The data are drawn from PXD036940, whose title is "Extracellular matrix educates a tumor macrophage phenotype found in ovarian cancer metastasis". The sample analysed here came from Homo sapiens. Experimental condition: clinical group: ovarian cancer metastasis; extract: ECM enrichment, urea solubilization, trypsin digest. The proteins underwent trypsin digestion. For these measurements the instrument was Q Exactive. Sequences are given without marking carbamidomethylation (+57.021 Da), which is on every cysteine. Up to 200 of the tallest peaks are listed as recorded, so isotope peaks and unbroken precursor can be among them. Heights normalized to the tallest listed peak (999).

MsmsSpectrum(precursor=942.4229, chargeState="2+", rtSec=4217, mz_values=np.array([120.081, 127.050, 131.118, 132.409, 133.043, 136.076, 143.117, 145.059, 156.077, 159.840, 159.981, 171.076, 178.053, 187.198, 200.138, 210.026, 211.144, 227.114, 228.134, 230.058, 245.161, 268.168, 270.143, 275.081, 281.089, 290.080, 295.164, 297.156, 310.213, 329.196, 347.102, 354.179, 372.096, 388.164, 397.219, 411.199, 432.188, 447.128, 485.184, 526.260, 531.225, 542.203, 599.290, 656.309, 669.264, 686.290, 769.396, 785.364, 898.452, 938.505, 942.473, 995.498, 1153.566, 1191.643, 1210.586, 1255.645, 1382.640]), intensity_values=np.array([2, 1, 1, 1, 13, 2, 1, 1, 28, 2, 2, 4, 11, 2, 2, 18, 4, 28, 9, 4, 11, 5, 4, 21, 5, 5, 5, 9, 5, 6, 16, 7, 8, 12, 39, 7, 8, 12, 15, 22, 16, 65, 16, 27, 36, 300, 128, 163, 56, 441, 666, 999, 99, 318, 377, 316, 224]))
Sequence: GGICNGDGGTPLVCEGLAH - 98%
PTMs: only the fixed ones
Chemical formula: C76H122N24O28S2
Calculated mass: 1882.8302 Da
Bond coverage: 13 of 18
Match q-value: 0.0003
Protein match: Azurocidin (AZU1, P20160)
Location: 194-212
Organism: Homo sapiens
Measured neutral mass: 1882.831 Da
Order not fixed by the main ion series: G1-I3, G6-D7, G9-T10, G16-L17
Fragment ions: 156.08: y1 | 227.11: y2 | 397.22: y4 | 526.26: y5 | 686.29: y6 | 785.36: y7 | 898.45: y8 | 995.50: y9 | 1153.57: y11 | 1210.59: y12 | 1382.64: y14 | 228.13: b3 | 388.16: b4 | 485.18: b5-NH3 | 542.20: b6-NH3 | 200.14: a3 | 211.14: int PL | 275.08: int CN | 290.08: int CE | 310.21: int PLV | 347.10: int CEG | 447.13: int CNGD | 599.29: int PLVCE | 656.31: int PLVCEG | 133.04: C(cam) immonium